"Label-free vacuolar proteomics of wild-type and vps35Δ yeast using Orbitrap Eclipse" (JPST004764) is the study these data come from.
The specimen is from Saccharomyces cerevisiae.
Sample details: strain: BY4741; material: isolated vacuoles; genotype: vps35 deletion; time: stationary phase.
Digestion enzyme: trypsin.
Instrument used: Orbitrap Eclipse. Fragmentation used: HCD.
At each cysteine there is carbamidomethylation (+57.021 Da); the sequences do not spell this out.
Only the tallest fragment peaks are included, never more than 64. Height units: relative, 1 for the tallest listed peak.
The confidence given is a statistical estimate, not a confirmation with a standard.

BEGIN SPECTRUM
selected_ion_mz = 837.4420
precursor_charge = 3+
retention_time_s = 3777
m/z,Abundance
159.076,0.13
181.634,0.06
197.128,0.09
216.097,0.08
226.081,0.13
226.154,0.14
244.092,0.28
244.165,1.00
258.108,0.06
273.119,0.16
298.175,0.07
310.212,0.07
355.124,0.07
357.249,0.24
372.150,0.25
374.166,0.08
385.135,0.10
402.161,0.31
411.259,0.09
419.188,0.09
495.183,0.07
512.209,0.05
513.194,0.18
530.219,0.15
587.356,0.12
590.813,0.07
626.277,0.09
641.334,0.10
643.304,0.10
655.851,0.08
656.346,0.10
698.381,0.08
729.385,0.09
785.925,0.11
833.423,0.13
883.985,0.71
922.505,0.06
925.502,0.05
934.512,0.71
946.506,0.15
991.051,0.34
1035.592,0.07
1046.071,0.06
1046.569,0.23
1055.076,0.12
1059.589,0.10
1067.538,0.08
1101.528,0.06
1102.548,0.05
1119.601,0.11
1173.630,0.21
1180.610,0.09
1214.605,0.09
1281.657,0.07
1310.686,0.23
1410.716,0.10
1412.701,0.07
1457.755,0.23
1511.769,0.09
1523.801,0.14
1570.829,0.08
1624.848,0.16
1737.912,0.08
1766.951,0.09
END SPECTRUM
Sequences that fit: {"SANEQITPVIFHNLIMDMVLPK": "99%"}
Modified residues: none
Precursor mass error: -1.2 ppm
Matched intensity: 80%
Cleavages seen: 16 of 21
From protein: Vacuolar v-SNARE NYV1 (NYV1, Q12255)
Residues: 36-57
Precursor neutral mass: 2509.304 Da
Peptide ends: one end was not made by the enzyme
Order taken from the database: S1-A2, P8-V9, M16-D17, M18-V19, P21-K22
Labelled peaks:
y2 244.165
y16(2+) 934.512
y15(2+) 883.985
y17(2+) 991.051
b4 402.161
NE internal 244.092
NEQ internal 372.150
y3 357.249
y12 1457.755
y11 1310.686
y18-NH3(2+) 1046.569
y10 1173.630
b5-NH3 513.194
b3 273.119
b5 530.219
y8 946.506
y2-H2O 226.154
NE-H2O internal 226.081
b2 159.076
y7 833.423
y18(2+) 1055.076
y5 587.356
y13(2+) 785.925
y19(2+) 1119.601
b6 643.304
y9 1059.589
b4-NH3 385.135
PV internal 197.128
y15 1766.951
b6-NH3 626.277
y12(2+) 729.385
ITPV internal 411.259
NE-CO internal 216.097
y11(2+) 655.851
a4 374.166
PVI internal 310.212
TPV internal 298.175
y18-H2O(2+) 1046.071
EQ internal 258.108
y16-H2O(2+) 925.502
b5-H2O 512.209